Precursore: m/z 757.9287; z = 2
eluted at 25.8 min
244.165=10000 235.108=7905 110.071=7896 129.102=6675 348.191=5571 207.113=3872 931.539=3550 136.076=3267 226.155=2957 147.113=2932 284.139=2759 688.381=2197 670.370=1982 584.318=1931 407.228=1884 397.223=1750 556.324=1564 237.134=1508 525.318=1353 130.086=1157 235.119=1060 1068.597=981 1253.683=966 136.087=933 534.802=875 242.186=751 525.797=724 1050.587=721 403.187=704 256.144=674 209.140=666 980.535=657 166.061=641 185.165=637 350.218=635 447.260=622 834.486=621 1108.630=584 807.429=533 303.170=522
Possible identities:
1) AYLVHPWLKYPK	0.99
Monoisotopic mass: 1513.8446 Da
Error: -1.1 ppm
Intensity explained: 92%
From protein: Putative outer membrane protein (VSAL_I0165, B6EPC2)
Protein positions: 276-287
Order not shown by the fragments: A1-Y2, W7-L8
What each peak is:
147.113  y1 +K
244.165  y2 +P
407.228  y3 +Y
834.486  y6 +WLK
931.539  y7 +P
1068.597  y8 +H
534.802  y8^2
235.108  b2 +AY
348.191  b3 +L
447.260  b4 +V
584.318  b5 +H
980.535  b8 +PWL
1108.630  b9 +K
129.102  y1-18
130.086  y1-17
226.155  y2-18
1253.683  b10-18
207.113  a2
556.324  a5
209.140  internal-VH-28
235.119  internal-HP
237.134  internal-VH
242.186  internal-LK
256.144  internal-PW-28
284.139  internal-PW
350.218  internal-LVH
397.223  internal-PWL
525.318  internal-PWLK
688.381  internal-PWLKY
110.071  Imm-H
136.076  Imm-Y

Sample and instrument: The sample was prepared from Aliivibrio salmonicida LFI1238. Proteins were subjected to digestion with trypsin. MS instrument: Q Exactive | fragmentation: HCD.